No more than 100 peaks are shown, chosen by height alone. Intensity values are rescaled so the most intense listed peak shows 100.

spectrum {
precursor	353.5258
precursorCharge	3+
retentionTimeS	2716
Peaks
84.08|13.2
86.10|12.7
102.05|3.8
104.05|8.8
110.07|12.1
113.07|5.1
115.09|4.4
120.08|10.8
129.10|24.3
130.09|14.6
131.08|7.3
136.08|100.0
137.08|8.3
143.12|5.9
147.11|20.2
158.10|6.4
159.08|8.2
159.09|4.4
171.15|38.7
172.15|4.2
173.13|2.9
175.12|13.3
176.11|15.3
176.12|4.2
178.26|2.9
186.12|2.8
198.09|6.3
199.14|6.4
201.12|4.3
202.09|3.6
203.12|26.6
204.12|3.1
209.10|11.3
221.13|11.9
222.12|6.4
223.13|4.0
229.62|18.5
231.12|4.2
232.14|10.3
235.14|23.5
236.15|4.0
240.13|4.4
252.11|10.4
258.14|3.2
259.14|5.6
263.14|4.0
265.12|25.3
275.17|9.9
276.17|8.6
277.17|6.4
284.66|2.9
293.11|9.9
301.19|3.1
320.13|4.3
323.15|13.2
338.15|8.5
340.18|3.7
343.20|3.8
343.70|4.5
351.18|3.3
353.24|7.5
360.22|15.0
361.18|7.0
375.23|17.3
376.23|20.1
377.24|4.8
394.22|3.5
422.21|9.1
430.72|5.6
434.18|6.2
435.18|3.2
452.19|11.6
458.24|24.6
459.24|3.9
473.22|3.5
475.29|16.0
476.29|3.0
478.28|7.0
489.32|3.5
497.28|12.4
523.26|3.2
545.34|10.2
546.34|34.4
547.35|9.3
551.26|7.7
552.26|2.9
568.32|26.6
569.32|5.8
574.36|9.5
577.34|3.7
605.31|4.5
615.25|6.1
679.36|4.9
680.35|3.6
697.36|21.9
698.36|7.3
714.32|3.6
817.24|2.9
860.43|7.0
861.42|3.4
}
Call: VVYEAHNVK (0.99)
Matched intensity: 41%; Bond coverage: 6 of 8; Measured neutral mass: 1057.556 Da
Peak identities:
- 147.11: y1
- 360.22: y3
- 497.28: y4
- 568.32: y5
- 284.66: y5^2
- 697.36: y6
- 860.43: y7
- 430.72: y7^2
- 199.14: b2
- 129.10: y1-18
- 130.09: y1-17
- 343.20: y3-17
- 679.36: y6-18
- 340.18: y6-18^2
- 171.15: a2
- 320.13: internal EAH-18
- 323.15: internal AHN
- 338.15: internal EAH
- 351.18: internal HNV
- 422.21: internal AHNV
- 452.19: internal EAHN
- 84.08: imm(K-17)
- 102.05: imm(E)
- 110.07: imm(H)
- 136.08: imm(Y)
- 137.08: imm(Y) 13C
- 172.15: a2 13C
- 569.32: y5 13C
- 698.36: y6 13C

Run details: Recorded for this sample: organism: Saccharomyces cerevisiae. Enzymatic digestion was performed using trypsin. Ion dissociation was performed by HCD.